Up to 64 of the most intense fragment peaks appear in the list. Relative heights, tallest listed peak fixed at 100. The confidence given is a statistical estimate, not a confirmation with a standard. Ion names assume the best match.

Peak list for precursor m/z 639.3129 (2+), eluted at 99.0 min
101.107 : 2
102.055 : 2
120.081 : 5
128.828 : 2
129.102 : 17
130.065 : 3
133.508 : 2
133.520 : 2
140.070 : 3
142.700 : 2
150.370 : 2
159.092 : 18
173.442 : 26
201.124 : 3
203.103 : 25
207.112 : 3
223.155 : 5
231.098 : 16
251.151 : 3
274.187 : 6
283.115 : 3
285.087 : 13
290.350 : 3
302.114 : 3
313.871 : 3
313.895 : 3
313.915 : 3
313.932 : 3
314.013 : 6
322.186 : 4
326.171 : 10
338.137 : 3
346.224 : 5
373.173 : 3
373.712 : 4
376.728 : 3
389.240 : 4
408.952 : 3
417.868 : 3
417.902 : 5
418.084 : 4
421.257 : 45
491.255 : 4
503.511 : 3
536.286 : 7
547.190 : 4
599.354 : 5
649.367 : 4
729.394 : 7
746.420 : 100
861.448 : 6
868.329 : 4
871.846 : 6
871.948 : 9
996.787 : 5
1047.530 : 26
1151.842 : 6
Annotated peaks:
y6: 746.420
y3: 421.257
y8: 1047.530
a2: 203.103
W immonium: 159.092
b2: 231.098
DPL internal: 326.171
y6-NH3: 729.394
y4: 536.286
y7: 861.448
F immonium: 120.081
y2: 322.186
y5: 649.367
y6^2: 373.712
WD internal: 302.114
E immonium: 102.055
Ranking:
1. TEWDPLDVRF (99%)
Explained intensity: 59%
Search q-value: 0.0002
Precursor neutral mass: 1276.611 Da
Order not fixed by the main ion series: T1-E2, R9-F10

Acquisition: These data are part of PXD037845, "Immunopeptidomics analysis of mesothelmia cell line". Material from Homo sapiens was analysed. Cryomilled cells lysed in IGEPAL buffer; HLA-I complexes captured with W6/32 antibody, eluted with 10% acetic acid, RP-HPLC fractionated into 48 fractions concatenated to 10; nanoLC C18 Orbitrap Fusion DDA, HCD, no enzyme. Peptides analyzed as is, no protease digest. Acquired on Orbitrap Fusion.